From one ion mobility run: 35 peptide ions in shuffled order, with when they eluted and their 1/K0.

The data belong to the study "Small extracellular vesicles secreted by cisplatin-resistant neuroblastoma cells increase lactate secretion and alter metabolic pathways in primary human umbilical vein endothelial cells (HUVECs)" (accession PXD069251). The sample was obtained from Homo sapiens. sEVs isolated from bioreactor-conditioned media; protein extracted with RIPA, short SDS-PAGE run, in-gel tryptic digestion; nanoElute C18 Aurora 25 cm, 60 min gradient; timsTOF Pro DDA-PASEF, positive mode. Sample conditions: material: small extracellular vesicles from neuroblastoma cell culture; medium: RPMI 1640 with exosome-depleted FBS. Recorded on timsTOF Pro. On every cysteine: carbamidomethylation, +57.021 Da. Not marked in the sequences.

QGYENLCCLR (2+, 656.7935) RT 23.8 min; 1/K0 = 0.937
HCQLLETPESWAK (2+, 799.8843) RT 28.8 min; 1/K0 = 1.013
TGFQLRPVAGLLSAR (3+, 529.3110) RT 38.8 min; 1/K0 = 0.771
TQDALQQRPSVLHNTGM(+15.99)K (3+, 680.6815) RT 14.3 min; 1/K0 = 0.928
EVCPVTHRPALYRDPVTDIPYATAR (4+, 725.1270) RT 29.5 min; 1/K0 = 0.986
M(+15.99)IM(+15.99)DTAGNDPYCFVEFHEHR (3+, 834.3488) RT 29.7 min; 1/K0 = 0.933
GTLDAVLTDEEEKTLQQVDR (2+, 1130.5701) RT 41.9 min; 1/K0 = 1.253
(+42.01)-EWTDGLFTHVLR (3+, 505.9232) RT 46.9 min; 1/K0 = 0.821
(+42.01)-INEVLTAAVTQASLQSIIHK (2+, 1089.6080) RT 53.6 min; 1/K0 = 1.353
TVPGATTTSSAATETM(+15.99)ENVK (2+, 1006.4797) RT 18.0 min; 1/K0 = 1.146
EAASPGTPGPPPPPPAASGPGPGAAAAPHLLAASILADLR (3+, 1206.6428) RT 52.4 min; 1/K0 = 1.187
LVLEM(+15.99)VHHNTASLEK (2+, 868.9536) RT 17.7 min; 1/K0 = 1.131
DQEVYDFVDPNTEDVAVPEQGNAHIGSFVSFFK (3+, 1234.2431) RT 53.4 min; 1/K0 = 1.092
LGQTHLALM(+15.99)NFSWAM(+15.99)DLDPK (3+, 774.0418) RT 43.3 min; 1/K0 = 0.906
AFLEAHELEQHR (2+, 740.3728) RT 18.3 min; 1/K0 = 1.010
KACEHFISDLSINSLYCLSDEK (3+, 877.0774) RT 41.1 min; 1/K0 = 0.949
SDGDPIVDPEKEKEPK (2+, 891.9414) RT 14.5 min; 1/K0 = 1.091
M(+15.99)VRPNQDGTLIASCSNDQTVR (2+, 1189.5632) RT 19.0 min; 1/K0 = 1.193
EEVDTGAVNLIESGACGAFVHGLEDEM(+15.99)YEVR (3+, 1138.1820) RT 50.5 min; 1/K0 = 1.093
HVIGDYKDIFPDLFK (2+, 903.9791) RT 44.5 min; 1/K0 = 1.146
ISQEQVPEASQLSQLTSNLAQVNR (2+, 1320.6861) RT 44.3 min; 1/K0 = 1.299
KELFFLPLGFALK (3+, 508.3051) RT 54.1 min; 1/K0 = 0.815
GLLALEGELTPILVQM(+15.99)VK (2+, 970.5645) RT 55.8 min; 1/K0 = 1.150
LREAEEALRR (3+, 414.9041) RT 10.5 min; 1/K0 = 0.737
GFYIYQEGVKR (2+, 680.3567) RT 23.0 min; 1/K0 = 0.962
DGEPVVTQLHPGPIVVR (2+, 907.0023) RT 33.4 min; 1/K0 = 1.174
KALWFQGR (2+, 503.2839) RT 20.7 min; 1/K0 = 0.828
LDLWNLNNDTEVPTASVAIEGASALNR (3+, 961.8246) RT 52.5 min; 1/K0 = 1.180
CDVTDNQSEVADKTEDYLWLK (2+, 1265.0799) RT 37.2 min; 1/K0 = 1.251
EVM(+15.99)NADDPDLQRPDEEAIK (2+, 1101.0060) RT 21.0 min; 1/K0 = 1.164
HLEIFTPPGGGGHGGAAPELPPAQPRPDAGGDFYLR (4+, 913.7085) RT 37.0 min; 1/K0 = 1.084
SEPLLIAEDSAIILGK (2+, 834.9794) RT 44.2 min; 1/K0 = 1.112
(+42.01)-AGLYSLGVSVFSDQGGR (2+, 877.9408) RT 57.5 min; 1/K0 = 1.127
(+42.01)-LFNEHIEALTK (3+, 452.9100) RT 38.5 min; 1/K0 = 0.791
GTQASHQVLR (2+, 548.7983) RT 9.2 min; 1/K0 = 0.874